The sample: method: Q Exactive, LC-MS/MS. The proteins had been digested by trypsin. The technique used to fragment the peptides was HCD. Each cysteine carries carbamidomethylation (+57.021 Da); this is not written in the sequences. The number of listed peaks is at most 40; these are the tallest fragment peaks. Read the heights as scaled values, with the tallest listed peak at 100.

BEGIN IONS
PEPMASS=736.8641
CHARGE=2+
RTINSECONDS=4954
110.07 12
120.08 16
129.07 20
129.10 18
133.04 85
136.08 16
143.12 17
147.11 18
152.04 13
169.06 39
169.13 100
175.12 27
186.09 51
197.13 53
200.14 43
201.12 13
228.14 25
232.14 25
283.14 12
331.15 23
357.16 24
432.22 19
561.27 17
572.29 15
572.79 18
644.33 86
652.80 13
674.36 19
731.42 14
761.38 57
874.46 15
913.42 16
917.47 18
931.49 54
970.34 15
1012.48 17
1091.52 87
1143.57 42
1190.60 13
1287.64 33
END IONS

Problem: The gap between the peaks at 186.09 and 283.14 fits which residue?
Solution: The gap is 97.05, which matches proline (P), residue mass 97.05.

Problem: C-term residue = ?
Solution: Residue: arginine (R).

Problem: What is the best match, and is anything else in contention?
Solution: GQPVCGLSLQ(deam)AEGR
Probability: 90%

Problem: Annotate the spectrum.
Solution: immonium C(cam) at 133.04, b2-NH3 at 169.06, internal PV-CO at 169.13, y1 at 175.12, b2 at 186.09, internal PV at 197.13, internal LS at 201.12, y2 at 232.14, b3 at 283.14, internal CGL at 331.15, internal PVC at 357.16, y4 at 432.22, y5 at 561.27, y12++ at 644.33, y7 at 761.38, y8 at 874.46, y9 at 931.49, y10 at 1091.52, y11 at 1190.60, y12 at 1287.64

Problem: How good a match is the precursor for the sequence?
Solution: That is an error of +3.2 ppm, since the calculated m/z is 736.8617.

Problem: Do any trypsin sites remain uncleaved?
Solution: The peptide contains none.